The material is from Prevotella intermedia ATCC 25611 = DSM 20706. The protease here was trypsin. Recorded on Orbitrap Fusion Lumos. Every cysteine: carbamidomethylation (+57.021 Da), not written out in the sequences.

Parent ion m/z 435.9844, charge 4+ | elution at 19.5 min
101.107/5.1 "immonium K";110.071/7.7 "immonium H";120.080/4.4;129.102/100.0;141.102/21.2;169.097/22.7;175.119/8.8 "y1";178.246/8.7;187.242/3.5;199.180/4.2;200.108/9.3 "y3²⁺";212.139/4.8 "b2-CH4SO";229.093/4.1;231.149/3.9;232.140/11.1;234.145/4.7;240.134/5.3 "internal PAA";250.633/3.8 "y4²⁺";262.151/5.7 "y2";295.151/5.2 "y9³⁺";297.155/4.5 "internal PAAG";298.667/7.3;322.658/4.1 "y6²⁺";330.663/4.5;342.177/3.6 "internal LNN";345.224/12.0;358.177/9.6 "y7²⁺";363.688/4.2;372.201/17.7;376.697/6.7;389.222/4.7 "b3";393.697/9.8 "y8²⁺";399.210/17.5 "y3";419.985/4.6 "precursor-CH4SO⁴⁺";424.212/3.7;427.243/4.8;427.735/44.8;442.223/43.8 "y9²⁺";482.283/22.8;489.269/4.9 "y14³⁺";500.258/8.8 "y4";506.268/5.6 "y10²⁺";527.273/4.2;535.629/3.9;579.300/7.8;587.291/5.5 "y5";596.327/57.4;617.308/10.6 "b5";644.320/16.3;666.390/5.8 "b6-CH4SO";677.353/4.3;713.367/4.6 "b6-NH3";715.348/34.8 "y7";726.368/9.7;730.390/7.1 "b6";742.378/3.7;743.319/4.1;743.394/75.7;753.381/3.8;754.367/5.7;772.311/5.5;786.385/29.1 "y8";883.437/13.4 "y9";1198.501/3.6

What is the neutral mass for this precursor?
1739.908 Da, obtained as 4 × (m/z − 1.00728).

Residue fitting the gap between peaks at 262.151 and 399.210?
Between the peaks lies a gap of 137.059, matching histidine (H), for which the residue mass is 137.059.

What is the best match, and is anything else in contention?
M[Oxidation]KLNNLKPAAGSTHSR - high
Likely also present: KFNHLGR, charge 2, m/z 436.25; its peaks: y2 232.140, y3 345.224, y4 482.283, b4 527.273, y5 596.327, y6 743.394